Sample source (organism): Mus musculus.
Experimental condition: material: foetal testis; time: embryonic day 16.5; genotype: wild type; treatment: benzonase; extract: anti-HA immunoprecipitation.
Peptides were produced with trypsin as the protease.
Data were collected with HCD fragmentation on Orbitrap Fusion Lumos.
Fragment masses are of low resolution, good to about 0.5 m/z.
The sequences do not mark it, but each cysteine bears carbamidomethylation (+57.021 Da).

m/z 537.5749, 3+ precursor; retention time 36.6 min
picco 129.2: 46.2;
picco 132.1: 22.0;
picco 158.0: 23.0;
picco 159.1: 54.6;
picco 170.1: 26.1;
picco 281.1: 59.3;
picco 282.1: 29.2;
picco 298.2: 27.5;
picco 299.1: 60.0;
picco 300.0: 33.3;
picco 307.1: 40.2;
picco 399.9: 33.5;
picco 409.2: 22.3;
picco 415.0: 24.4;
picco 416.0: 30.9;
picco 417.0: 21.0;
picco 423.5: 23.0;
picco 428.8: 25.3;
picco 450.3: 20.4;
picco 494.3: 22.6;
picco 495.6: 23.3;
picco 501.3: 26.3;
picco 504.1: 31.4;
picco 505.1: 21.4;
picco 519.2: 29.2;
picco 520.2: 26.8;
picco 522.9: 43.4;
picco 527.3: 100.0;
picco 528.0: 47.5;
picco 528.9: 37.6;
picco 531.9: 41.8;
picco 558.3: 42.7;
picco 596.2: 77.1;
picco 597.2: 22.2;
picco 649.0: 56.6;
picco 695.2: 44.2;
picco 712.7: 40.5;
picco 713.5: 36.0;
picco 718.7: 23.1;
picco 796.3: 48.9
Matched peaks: 129.2 is y1-H2O; 158.0 is b2 2+; 159.1 is W immonium; 298.2 is b2-NH3; 307.1 is y2; 527.3 is y8 2+; 531.9 is precursor-H2O 3+; 558.3 is b4; 596.2 is y4; 597.2 is y4 iso1; 649.0 is y10 2+; 695.2 is y5; 712.7 is y11 2+; 796.3 is y6
Putative IDs:
- WKKDPCTVCECK (firm)
Modifications: only the fixed ones
Mass error: -1.4 ppm
Backbone bonds with an ion: 7 of 11
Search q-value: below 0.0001
Protein's organism: Mus musculus
Order not fixed by the main ion series: K3-D4, P5-C6, C9-E10, C11-K12